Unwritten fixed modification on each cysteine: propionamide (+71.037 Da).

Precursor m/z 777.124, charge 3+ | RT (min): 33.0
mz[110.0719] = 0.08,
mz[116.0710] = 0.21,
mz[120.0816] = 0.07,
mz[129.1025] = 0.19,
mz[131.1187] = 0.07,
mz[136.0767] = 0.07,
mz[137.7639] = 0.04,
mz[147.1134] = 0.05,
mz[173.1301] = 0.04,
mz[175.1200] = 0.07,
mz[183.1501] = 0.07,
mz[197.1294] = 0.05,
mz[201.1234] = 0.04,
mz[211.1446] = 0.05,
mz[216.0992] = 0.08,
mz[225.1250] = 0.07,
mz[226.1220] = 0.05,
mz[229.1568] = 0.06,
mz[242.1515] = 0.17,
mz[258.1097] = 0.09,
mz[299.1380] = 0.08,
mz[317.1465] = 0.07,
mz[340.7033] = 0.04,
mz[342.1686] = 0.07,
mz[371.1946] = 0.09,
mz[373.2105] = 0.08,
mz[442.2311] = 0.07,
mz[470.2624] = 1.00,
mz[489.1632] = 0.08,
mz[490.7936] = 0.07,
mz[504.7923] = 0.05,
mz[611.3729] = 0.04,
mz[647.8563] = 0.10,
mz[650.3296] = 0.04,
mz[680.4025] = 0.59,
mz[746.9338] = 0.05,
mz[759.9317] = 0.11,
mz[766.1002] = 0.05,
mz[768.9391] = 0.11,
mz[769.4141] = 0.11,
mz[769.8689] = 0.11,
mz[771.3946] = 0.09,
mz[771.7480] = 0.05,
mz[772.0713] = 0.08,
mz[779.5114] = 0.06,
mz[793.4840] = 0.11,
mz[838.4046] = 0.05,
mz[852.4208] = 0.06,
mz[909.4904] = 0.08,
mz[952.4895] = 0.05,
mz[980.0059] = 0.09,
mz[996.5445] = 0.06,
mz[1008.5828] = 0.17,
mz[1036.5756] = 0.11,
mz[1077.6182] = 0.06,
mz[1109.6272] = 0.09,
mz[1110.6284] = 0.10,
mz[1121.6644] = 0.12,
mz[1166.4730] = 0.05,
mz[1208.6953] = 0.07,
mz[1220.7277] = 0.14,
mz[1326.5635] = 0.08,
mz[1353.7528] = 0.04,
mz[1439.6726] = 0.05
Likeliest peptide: LQEAPIKEVLVTNTIPIPPEK [firm]
Molecular formula: C107H181N25O32
Theoretical neutral mass: 2328.3304 Da
Matched intensity: 61%
Bonds covered: 11 of 20
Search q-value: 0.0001
Protein: Ribose-phosphate pyrophosphokinase (prs, A0A1M6CUL5)
Location: 283-303
Neutral mass: 2328.350 Da
Residues whose order the peaks leave open: L1-Q2, P5-V9, T12-T14, P16-I17, P19-E20
Fragment ions: 147.1134 y1 | 373.2105 y3 | 470.2624 y4 | 680.4025 y6 | 340.7033 y6^2 | 793.4840 y7 | 1109.6272 y10 | 1208.6953 y11 | 242.1515 b2 | 371.1946 b3 | 442.2311 b4 | 1008.5828 b9 | 504.7923 b9^2 | 1121.6644 b10 | 1220.7277 b11 | 768.9391 b14^2 | 129.1025 y1-H2O | 225.1250 b2-NH3 | 759.9317 b14-H2O^2 | 173.1301 int(VT-CO) | 183.1501 int(PI-CO) | 201.1234 int(VT) | 211.1446 int(PI) | 216.0992 int(TN) | 258.1097 int(QE) | 299.1380 int(TNT-H2O) | 317.1465 int(TNT) | 1110.6284 y10 13C

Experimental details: The sample was taken from Desulfofundulus sp. TPOSR. Recorded for this sample: strain: TPOSR (DSM 110707); genome: GCF_011393055.1; material: cells; treatment: lactate (20 mM) as electron donor; time: mid-exponential phase. For digestion, trypsin was used. The instrument in this experiment was Orbitrap Exploris 480; ions were fragmented by HCD.